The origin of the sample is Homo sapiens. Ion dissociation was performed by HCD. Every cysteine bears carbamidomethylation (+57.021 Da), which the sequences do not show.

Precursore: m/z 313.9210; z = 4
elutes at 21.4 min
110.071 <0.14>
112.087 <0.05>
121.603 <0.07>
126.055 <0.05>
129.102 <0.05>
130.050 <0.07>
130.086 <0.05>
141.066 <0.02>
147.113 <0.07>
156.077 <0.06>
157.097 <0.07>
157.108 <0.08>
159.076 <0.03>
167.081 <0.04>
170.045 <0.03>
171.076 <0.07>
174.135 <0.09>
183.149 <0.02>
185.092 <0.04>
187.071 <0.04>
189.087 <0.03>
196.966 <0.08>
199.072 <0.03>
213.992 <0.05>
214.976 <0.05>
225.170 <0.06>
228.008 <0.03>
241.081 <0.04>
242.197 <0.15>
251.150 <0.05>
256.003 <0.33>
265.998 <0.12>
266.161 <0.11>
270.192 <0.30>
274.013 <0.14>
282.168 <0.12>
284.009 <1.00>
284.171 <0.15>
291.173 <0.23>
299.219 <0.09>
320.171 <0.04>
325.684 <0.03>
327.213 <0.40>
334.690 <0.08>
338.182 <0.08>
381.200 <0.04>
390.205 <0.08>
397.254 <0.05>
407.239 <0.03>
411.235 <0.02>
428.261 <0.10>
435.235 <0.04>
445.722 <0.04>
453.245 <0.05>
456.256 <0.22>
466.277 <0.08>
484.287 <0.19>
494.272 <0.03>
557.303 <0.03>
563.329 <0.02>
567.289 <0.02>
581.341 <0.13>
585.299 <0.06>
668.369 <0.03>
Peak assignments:
147.113 → y1 +K
284.171 → y2 +H
397.254 → y3 +L
484.287 → y4 +S
581.341 → y5 +P
291.173 → y5^2+
668.369 → y6 +S
334.690 → y6^2+
270.192 → b2 +RL
327.213 → b3 +G
456.256 → b4 +E
585.299 → b5 +E
129.102 → y1-H2O
130.086 → y1-NH3
266.161 → y2-H2O
466.277 → y4-H2O
563.329 → y5-H2O
282.168 → y5-H2O^2+
325.684 → y6-H2O^2+
390.205 → y7-H2O^2+
567.289 → b5-H2O
242.197 → a2
299.219 → a3
428.261 → a4
557.303 → a5
157.097 → int SP-CO
159.076 → int GE-CO
167.081 → int SP-H2O
185.092 → int SP
187.071 → int GE
251.150 → int LH
320.171 → int SLH-H2O
338.182 → int SLH
435.235 → int PSLH
110.071 → imm. H
112.087 → imm. R-NH3
Leading candidate: RLGEESPSLHK
Estimated probability: 99%
Alternative assignments: none
Chemical formula: C53H89N17O18
Monoisotopic mass: 1251.6571 Da
Cleavages seen: 9 of 10
Taxon: Homo sapiens
Measured neutral mass: 1251.655 Da